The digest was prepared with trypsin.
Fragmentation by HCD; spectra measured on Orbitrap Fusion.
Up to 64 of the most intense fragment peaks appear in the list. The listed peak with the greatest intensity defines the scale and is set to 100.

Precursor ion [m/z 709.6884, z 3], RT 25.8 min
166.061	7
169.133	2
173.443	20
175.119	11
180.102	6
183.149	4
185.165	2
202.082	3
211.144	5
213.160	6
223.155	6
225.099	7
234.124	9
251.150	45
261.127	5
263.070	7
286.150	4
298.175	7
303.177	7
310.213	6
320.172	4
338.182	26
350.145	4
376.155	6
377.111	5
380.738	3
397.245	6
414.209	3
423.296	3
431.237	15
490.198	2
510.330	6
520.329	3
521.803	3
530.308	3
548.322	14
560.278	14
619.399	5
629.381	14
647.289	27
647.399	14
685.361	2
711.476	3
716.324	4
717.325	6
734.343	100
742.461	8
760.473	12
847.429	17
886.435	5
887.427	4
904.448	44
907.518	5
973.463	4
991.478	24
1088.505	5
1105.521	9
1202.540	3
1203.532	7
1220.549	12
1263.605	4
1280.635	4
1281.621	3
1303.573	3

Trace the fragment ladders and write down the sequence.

Since the precursor at m/z 709.6884 has charge 3+, its neutral mass is 2126.043 Da.

y series | from C-terminus | start H2O + H+ (19.018):
y1 175.119: +156.101 = R
y2 303.177: +128.058 = Q
y3 431.237: +128.060 = Q
y4 560.278: +129.041 = E
y6 734.343: +174.065 = maybe A + C, or S + S; order not shown
y7 847.429: +113.086 = L/I
y8 904.448: +57.019 = G
y9 991.478: +87.030 = S
y10 1105.521: +114.043 = N
y11 1220.549: +115.028 = D
Whole peptide (MH+) minus the last y ion: 906.50 = an unread stretch

The b ladder begins at 1.007 (a proton) and is read from the N-terminus:
b2 251.150: +250.143 = maybe H + L/I; order not shown
b3 338.182: +87.032 = S
b5 548.322: +210.140 = maybe L/I + P; order not shown
b7 760.473: +212.151 = maybe L/I + V; order not shown
b8 907.518: +147.045 = M(+15.99)
b ion 1280.635: +373.117 = an unread stretch

From these steps alone: <gap 250.143>S<gap 210.140><gap 212.151>M(+15.99)DNSGL<gap 174.065>EQQR. Leu and Ile weigh the same, so both are written L.

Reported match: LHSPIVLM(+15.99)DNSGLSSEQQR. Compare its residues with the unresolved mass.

LH weighs 250.143, for the gap of 250.143.
PI weighs 210.137, for the gap of 210.140.
VL weighs 212.152, for the gap of 212.151.
SS weighs 174.064, for the gap of 174.065.
Whole peptide: calculated 2126.043 Da, measured 2126.043.

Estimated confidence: 99%
Peak assignments: 175.119 = y1; 183.149 = int PI-CO; 185.165 = int IV-CO; 202.082 = int NS; 211.144 = int PI; 213.160 = int IV; 223.155 = a2; 225.099 = int HS; 251.150 = b2; 261.127 = int LM(+15.99); 263.070 = int M(+15.99)D; 286.150 = y2-NH3; 298.175 = int SPI; 303.177 = y2; 310.213 = int PIV; 320.172 = b3-H2O; 338.182 = b3; 376.155 = int LM(+15.99)D; 377.111 = int M(+15.99)DN; 380.738 = b7 2+; 397.245 = int SPIV; 414.209 = y3-NH3; 423.296 = int PIVL; 431.237 = y3; 490.198 = int LM(+15.99)DN; 520.329 = a5; 530.308 = b5-H2O; 548.322 = b5; 560.278 = y4; 629.381 = b6-H2O; 685.361 = int PIVLM(+15.99)D; 716.324 = y6-H2O; 717.325 = y6-NH3; 734.343 = y6; 742.461 = b7-H2O; 760.473 = b7; 847.429 = y7; 886.435 = y8-H2O; 887.427 = y8-NH3; 904.448 = y8; 907.518 = b8; 973.463 = y9-H2O; 991.478 = y9; 1088.505 = y10-NH3; 1105.521 = y10; 1202.540 = y11-H2O; 1203.532 = y11-NH3; 1220.549 = y11; 1263.605 = b12-NH3; 1280.635 = b12